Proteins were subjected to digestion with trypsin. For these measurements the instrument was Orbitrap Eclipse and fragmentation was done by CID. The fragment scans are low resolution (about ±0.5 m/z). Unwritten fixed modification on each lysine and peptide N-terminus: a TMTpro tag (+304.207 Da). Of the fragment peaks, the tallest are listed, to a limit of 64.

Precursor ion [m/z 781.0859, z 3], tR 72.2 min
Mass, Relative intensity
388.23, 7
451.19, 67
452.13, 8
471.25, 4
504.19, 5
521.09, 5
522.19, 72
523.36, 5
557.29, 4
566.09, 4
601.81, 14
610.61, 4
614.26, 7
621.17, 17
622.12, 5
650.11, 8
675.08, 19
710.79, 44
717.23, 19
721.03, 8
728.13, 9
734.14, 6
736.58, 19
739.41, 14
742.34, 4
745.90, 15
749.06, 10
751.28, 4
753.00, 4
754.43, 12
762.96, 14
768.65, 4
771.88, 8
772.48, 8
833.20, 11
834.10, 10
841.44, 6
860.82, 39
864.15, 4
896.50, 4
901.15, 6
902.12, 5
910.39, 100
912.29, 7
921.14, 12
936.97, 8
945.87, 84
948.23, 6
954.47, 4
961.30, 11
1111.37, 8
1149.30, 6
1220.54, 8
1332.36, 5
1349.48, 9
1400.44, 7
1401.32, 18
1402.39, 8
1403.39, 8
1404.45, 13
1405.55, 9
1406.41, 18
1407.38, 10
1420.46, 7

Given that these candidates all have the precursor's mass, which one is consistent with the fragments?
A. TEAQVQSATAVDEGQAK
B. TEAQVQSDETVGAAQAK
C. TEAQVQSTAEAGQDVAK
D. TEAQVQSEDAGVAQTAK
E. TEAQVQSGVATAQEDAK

C, which is TEAQVQSTAEAGQDVAK. The counts of b and y ions that match are 8 for A, 9 for B, 14 for C, 9 for D and 6 for E.

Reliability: very strong, 99%
Annotated peaks: 451.19 is y(1)+, 522.19 is y(2)+, 621.17 is y(3)+, 864.15 is y(5)+, 921.14 is y(6)+, 734.14 is b(4)+, 833.20 is b(5)+, 961.30 is b(6)+, 1149.30 is b(8)+, 1220.54 is b(9)+, 610.61 is b(9)++, 1349.48 is b(10)+, 675.08 is b(10)++, 1420.46 is b(11)+, 710.79 is b(11)++, 739.41 is b(12)++, 860.82 is b(14)++, 910.39 is b(15)++, 945.87 is b(16)++, 504.19 is y(2)-H2O+, 745.90 is y(12)-H2O++, 717.23 is b(4)-NH3+, 566.09 is b(8)-H2O++, 601.81 is b(9)-H2O++, 936.97 is b(16)-H2O++, 452.13 is y(1)+ isotope, 523.36 is y(2)+ isotope, 622.12 is y(3)+ isotope